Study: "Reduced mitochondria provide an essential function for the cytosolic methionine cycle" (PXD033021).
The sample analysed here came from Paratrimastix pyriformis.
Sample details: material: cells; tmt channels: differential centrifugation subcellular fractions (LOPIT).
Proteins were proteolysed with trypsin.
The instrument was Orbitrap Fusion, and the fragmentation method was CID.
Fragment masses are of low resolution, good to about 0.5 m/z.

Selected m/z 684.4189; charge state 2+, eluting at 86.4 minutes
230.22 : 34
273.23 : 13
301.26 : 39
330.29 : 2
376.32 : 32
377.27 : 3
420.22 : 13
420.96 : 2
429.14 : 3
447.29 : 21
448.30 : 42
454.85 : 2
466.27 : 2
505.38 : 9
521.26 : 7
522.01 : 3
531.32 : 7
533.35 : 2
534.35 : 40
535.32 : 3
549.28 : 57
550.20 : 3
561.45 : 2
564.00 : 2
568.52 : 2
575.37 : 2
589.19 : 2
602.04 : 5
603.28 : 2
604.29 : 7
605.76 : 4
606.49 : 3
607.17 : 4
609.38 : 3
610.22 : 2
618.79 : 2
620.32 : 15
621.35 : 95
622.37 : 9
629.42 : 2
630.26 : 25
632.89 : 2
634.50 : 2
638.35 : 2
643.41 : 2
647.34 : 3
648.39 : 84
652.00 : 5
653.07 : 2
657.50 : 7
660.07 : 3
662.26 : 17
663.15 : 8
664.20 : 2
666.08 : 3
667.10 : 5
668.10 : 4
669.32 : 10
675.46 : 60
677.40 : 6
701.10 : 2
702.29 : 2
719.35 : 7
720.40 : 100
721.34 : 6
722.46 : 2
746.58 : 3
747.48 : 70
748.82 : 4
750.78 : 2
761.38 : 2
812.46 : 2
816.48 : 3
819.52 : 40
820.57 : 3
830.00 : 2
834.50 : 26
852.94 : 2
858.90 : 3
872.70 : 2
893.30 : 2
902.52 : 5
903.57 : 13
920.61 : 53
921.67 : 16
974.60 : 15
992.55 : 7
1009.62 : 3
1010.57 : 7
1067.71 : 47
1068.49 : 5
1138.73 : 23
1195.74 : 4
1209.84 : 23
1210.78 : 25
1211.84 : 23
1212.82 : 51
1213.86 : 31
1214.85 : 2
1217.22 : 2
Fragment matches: y1 376.32 | y2 447.29 | y3 534.35 | y4 621.35 | y5 720.40 | y6 819.52 | y7 920.61 | y8 1067.71 | b1 301.26 | b2 448.30 | b3 549.28 | b4 648.39 | b5 747.48 | b6 834.50 | b8 992.55 | y4-NH3 604.29 | y7-H2O 902.52 | b3-H2O 531.32 | b4-H2O 630.26 | b6-H2O 816.48 | b8-H2O 974.60 | a1 273.23 | a2 420.22 | a3 521.26 | a4 620.32 | b7-H2O or y7-NH3 903.57 | parent-H2O^2+ 675.46 | y1 13C 377.27 | y3 13C 535.32 | b3 13C 550.20 | y4 13C 622.37 | y5 13C 721.34 | y6 13C 820.57 | y7 13C 921.67
Top hit: (tmt)-AFTVVSSAK(tmt) (confident, 99%)
PTMs: a TMT 6/10/11-plex tag on the N-terminus and a TMT 6/10/11-plex tag on K9 | Elemental formula: C57[13C]8H108N12[15N]2O17 | Calculated monoisotopic mass: 1366.8226 Da | Mass error: +0.5 ppm | Intensity explained: 70% | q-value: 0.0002 | Protein: WASH complex subunit 1 (PAPYR_2012, A0ABQ8UQK8) | Organism: Paratrimastix pyriformis | Measured neutral mass: 1366.823 Da | Stretches of unproven order: none